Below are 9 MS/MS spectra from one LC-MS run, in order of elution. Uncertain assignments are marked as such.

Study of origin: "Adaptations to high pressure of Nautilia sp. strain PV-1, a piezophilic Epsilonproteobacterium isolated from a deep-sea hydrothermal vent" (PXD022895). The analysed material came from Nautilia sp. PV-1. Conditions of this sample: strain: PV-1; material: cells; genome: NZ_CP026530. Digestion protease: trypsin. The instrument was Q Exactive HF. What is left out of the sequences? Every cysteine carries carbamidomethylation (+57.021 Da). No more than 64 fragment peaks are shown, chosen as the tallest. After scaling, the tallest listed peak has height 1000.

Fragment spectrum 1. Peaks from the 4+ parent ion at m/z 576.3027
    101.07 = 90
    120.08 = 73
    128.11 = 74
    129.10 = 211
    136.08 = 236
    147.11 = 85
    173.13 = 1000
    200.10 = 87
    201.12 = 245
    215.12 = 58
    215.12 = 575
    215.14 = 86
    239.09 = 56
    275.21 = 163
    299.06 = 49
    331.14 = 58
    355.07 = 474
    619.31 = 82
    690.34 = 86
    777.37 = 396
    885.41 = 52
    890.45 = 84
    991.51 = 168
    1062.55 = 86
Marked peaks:
ion	m/z
immonium Q	101.07
y(1)-H2O	129.10
y(1)	147.11
a(2)	173.13
int(AQ)	200.10
b(2)	201.12
int(TI)	215.14
y(2)	275.21
y(5)	619.31
y(6)	690.34
y(7)	777.37
y(8)	890.45
y(9)	991.51
y(10)	1062.55
Best candidate: TVENKEQIAQVATISANN[Deamidated]DKK
Confidence: 45%
Not ruled out: TVENKEQIAQVATISAN[Deamidated]NDKK - 40%
Measured neutral mass: 2301.182 Da

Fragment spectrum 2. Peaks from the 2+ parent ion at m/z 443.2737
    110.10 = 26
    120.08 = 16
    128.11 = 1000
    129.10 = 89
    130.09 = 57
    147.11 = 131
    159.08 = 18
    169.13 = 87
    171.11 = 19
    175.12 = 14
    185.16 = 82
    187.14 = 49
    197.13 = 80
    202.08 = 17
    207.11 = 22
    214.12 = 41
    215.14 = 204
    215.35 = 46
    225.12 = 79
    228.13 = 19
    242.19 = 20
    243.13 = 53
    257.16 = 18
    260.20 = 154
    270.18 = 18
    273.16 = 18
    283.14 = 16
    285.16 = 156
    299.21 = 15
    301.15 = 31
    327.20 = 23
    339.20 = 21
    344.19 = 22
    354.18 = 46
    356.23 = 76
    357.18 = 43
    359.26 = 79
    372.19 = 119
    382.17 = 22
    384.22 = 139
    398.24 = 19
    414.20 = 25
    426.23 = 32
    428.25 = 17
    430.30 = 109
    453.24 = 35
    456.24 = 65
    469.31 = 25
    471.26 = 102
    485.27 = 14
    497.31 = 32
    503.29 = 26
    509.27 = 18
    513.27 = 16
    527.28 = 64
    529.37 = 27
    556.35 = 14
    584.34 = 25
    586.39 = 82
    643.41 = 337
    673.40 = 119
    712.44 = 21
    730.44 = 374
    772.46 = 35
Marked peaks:
ion	m/z
a(1)	128.11
y(1)-H2O	129.10
y(1)-NH3	130.09
y(1)	147.11
int(VA)	171.11
int(SGG)	202.08
int(GGV)	214.12
a(2)	215.14
b(2)-H2O	225.12
int(GVA)	228.13
y(2)-H2O	242.19
b(2)	243.13
y(2)	260.20
int(VAV)	270.18
int(GGVA)	285.16
int(SGGV)	301.15
int(GVAV)	327.20
b(4)	357.18
y(3)	359.26
a(5)	428.25
y(4)	430.30
b(5)	456.24
b(6)-H2O	509.27
b(6)	527.28
y(5)	529.37
y(6)	586.39
y(7)	643.41
y(8)-H2O	712.44
y(8)	730.44
Best candidate: [Acetyl]-LSGGVAVIK
Confidence: 90%
Bond coverage: 8 of 8
Measured neutral mass: 884.533 Da
Order taken from the database: none

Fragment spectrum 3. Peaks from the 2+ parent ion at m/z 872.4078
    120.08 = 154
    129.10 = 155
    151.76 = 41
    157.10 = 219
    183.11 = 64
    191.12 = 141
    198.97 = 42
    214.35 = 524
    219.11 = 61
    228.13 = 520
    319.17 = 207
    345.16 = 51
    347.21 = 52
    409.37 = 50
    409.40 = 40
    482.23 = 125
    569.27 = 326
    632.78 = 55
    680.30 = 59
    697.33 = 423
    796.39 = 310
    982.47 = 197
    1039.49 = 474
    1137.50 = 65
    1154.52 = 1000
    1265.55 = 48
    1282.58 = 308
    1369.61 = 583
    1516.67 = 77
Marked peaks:
ion	m/z
immonium F	120.08
a(2)	129.10
b(2)	157.10
int(AF-CO)	191.12
int(AF)	219.11
b(3)	228.13
y(3)	319.17
y(4)	482.23
y(5)	569.27
y(11)-H2O++	632.78
y(6)-NH3	680.30
y(6)	697.33
y(7)	796.39
y(8)	982.47
y(9)	1039.49
y(10)-NH3	1137.50
y(10)	1154.52
y(11)-NH3	1265.55
y(11)	1282.58
y(12)	1369.61
y(13)	1516.67
Best candidate: GVAFSQN[Deamidated]GWVQSYGSR
Confidence: 99%
Bond coverage: 12 of 15
Measured neutral mass: 1742.801 Da
Order taken from the database: G1-V2, G14-R16

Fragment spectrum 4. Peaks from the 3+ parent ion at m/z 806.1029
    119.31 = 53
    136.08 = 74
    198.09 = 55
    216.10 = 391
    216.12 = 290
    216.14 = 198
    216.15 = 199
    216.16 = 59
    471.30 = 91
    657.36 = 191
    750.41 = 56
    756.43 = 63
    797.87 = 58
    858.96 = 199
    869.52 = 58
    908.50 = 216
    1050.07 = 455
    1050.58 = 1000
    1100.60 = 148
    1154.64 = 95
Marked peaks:
ion	m/z
b(2)-H2O	198.09
b(2)	216.10
y(4)	471.30
y(6)	657.36
y(7)	756.43
y(16)++	858.96
y(8)	869.52
y(17)++	908.50
y(20)++	1050.07
y(20)++ M+1	1050.58
y(21)++	1100.60
y(11)	1154.64
Best candidate: NTTPSVVAFTDKGEVLVGEPAKR isolated at M+1
Confidence: 90%
Bond coverage: 9 of 22
Measured neutral mass: 2415.287 Da (M+1 peak)
Order taken from the database: N1-T2, P4-V6, A8-K12, G13-V15, G18-E19, P20-R23

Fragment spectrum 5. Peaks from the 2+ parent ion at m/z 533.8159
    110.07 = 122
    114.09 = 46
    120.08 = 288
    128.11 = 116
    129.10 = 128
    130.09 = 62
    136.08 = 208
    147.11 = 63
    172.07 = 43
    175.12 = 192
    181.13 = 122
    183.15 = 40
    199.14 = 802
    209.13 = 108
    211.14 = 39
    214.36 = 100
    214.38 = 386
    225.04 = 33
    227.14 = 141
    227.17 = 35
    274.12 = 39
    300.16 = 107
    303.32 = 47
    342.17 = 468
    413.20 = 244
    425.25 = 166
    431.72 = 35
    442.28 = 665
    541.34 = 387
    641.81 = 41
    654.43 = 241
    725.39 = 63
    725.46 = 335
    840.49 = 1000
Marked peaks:
ion	m/z
y(1)	175.12
int(PI-CO)	183.15
a(2)	199.14
b(2)-H2O	209.13
int(PI)	211.14
b(2)	227.14
int(IDA)	300.16
b(3)	342.17
b(4)	413.20
y(4)-NH3	425.25
y(4)	442.28
y(5)	541.34
y(6)	654.43
y(7)	725.46
y(8)	840.49
Best candidate: [Acetyl]-AIDALVPIGR
Confidence: 85%
Bond coverage: 6 of 9
Measured neutral mass: 1065.617 Da
Order taken from the database: A1-I2, P7-G9

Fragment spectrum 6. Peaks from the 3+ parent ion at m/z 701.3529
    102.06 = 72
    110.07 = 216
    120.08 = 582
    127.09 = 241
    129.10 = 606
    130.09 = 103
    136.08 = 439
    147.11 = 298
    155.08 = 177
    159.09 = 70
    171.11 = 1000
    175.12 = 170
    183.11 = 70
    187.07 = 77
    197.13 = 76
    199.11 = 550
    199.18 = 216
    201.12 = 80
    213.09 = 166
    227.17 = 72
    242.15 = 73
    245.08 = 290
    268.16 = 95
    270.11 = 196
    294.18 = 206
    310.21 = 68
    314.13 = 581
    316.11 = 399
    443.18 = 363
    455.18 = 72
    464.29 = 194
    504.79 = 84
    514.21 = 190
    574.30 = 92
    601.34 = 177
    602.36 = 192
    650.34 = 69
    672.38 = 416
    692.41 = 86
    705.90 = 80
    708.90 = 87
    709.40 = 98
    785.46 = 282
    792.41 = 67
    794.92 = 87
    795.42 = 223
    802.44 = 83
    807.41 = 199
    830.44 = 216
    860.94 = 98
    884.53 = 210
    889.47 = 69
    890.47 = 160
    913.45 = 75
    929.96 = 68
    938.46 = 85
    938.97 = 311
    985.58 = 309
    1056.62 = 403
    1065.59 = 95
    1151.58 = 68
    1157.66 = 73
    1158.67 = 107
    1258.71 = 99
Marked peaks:
ion	m/z
immonium E	102.06
immonium H	110.07
immonium F	120.08
y(1)-H2O	129.10
y(1)-NH3	130.09
y(1)	147.11
a(2)	171.11
int(TV-H2O)	183.11
int(AD)	187.07
y(3)++	197.13
b(2)	199.11
int(TV)	201.12
int(DE)	245.08
y(2)	294.18
b(3)	314.13
int(ADE)	316.11
b(4)	443.18
y(4)	464.29
b(5)	514.21
y(5)	601.34
y(6)	672.38
y(14)++	708.90
y(14)++ M+1	709.40
y(7)	785.46
y(16)++	794.92
y(17)++	830.44
y(8)	884.53
y(9)	985.58
y(10)	1056.62
y(11)	1157.66
y(12)	1258.71
Best candidate: [Delta:H(2)C(2)]-TADEAGDGTTTATVLAHAVFK
Confidence: 90%
Bond coverage: 17 of 20
Measured neutral mass: 2101.037 Da
Order taken from the database: T1-A2, G6-D7, G8-T9

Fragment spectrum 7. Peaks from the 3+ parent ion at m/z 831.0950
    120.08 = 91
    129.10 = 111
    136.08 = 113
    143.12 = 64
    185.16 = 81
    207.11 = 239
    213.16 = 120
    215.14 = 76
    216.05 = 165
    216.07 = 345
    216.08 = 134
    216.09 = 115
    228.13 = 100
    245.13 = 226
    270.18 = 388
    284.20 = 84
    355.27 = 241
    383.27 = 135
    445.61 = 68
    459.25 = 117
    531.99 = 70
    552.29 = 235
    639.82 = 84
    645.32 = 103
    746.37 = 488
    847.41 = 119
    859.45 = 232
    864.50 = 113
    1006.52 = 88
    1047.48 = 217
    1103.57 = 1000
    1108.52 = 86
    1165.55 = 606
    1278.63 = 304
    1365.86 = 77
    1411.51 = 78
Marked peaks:
ion	m/z
immonium F	120.08
y(1)-H2O	129.10
a(2)	215.14
y(5)	459.25
y(11)++	552.29
y(7)	645.32
y(8)	746.37
y(9)	859.45
y(10)	1006.52
b(9)	1047.48
y(11)	1103.57
Best candidate: ELSTKEETEINLPFITADASGPK isolated at M+1
Confidence: 90%
Bond coverage: 7 of 22
Measured neutral mass: 2490.263 Da (M+1 peak)
Order taken from the database: E1-E9, I10-L12, A17-D18, A19-K23

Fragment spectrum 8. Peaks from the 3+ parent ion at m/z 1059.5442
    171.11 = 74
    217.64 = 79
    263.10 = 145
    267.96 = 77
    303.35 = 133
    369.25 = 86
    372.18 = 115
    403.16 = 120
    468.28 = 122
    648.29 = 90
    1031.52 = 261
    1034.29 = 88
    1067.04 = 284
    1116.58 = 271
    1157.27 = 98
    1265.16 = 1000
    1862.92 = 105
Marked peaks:
ion	m/z
int(VA)	171.11
b(2)	263.10
int(PTVVA)	468.28
b(6)	648.29
y(22)++	1031.52
y(23)++	1067.04
y(24)++	1116.58
y(27)++	1265.16
y(19)	1862.92
Best candidate: FDVSAQPTVVAGAAGGAAGGAGEEKTEFD[Methyl]VILK
Confidence: 15%
Not ruled out: FDVSAQPTVVAGAAGGAAGGAGEE[Methyl]KTEFDVILK - 5%; FDVSAQPTVVAGAAGGAAGGAGEEKTE[Methyl]FDVILK - 5%; FDVSAQPTVVAGAAGGAAGGAGE[Methyl]EKTEFDVILK - 5%
Measured neutral mass: 3175.611 Da

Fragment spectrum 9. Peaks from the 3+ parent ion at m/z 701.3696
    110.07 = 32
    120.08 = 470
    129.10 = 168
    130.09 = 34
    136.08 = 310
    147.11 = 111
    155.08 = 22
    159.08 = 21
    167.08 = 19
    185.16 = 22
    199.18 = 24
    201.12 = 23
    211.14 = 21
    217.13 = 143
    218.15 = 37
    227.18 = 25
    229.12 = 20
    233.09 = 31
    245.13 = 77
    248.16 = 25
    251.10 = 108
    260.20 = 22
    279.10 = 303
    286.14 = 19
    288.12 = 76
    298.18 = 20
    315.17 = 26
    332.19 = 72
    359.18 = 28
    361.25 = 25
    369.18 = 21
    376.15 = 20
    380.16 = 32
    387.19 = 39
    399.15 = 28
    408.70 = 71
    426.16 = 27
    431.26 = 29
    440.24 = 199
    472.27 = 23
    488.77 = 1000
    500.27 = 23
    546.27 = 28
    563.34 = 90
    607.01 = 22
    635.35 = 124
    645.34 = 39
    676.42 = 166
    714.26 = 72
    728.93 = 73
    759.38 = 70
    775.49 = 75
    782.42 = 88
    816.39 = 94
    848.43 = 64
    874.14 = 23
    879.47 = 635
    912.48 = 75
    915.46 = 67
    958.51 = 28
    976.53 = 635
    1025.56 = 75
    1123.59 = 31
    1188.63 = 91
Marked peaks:
ion	m/z
y(1)-H2O	129.10
y(1)-NH3	130.09
y(1)	147.11
b(2)	159.08
y(2)	248.16
b(3)	288.12
y(3)	361.25
b(4)-H2O	369.18
b(4)	387.19
a(5)	472.27
b(5)	500.27
y(5)	563.34
y(6)	676.42
y(7)	775.49
Best candidate: TGEVLPDGEEGELVITTLTK isolated at M+1
Confidence: 90%
Bond coverage: 10 of 19
Measured neutral mass: 2101.087 Da (M+1 peak)
Order taken from the database: T1-G2, P6-L13